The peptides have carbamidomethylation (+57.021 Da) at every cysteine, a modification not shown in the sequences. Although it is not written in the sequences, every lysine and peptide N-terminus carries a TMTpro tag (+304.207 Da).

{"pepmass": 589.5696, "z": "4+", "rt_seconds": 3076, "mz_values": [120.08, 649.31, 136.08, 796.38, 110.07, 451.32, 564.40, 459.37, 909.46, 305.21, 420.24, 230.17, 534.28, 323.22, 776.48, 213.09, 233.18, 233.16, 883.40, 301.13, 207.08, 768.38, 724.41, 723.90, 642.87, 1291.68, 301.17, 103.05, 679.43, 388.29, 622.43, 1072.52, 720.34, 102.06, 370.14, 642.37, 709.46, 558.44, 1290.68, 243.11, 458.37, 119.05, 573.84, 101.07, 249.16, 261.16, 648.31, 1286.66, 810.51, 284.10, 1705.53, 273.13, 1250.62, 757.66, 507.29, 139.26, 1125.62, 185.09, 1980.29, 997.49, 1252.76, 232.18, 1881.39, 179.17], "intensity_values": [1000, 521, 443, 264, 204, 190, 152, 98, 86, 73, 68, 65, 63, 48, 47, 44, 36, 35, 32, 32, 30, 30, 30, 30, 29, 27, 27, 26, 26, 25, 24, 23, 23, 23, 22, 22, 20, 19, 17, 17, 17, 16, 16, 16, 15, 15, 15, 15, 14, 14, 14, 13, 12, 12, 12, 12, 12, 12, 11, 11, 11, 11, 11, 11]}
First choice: DNDFIYHDRVPDLK
How sure: secure, 99%
Modified residues: only the fixed ones
Formula: C94[13C]14H165N23[15N]4O31
Calculated monoisotopic mass: 2354.2516 Da
Precursor error: -1.0 ppm
Backbone bonds with an ion: 11 of 13
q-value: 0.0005
From protein: Programmed cell death 6-interacting protein (PDCD6IP, Q8WUM4)
Taxon: Homo sapiens
Measured neutral mass: 2354.249 Da
Annotation:
- 451.32: y1+ +K
- 564.40: y2+ +L
- 679.43: y3+ +D
- 776.48: y4+ +P
- 573.84: y7++ +DRV
- 642.37: y8++ +H
- 723.90: y9++ +Y
- 420.24: b1+ +D
- 534.28: b2+ +N
- 649.31: b3+ +D
- 796.38: b4+ +F
- 909.46: b5+ +I
- 1072.52: b6+ +Y
- 768.38: a4+
- 185.09: int PD-CO
- 213.09: int PD
- 233.16: int FI-CO
- 261.16: int FI
- 273.13: int YH-CO
- 301.13: int YH
- 110.07: immonium H
- 120.08: immonium F
- 136.08: immonium Y
- 305.21: intact tag
- 642.87: y8++ iso1
- 724.41: y9++ iso1

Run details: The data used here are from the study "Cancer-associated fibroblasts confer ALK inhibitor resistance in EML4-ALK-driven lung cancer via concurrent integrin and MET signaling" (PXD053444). This sample is of Homo sapiens origin. Urea lysis, reduction/alkylation, Lys-C digestion, TMTpro 16-plex labelling, pooling, high-pH reversed-phase fractionation into 24 concatenated fractions; nanoLC C18 120-min gradient, Q Exactive HF-X, top-20 DDA. MS/MS fragmentation: HCD.